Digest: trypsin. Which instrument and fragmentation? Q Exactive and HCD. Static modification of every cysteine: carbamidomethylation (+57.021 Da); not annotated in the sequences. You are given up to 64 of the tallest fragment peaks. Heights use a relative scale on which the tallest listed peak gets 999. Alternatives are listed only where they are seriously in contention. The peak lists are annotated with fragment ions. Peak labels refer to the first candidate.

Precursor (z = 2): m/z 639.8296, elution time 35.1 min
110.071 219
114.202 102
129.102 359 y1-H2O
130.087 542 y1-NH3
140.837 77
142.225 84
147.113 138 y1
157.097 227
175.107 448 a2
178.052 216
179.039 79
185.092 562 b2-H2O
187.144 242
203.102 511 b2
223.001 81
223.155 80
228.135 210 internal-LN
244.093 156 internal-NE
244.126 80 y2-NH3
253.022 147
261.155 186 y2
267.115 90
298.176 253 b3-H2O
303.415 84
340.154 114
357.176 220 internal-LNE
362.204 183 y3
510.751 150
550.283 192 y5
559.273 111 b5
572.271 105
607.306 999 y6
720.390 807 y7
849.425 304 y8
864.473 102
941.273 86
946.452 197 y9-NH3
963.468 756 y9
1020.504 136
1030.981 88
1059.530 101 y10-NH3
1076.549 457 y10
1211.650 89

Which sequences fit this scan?
TTLNELGSTTNK, 0.99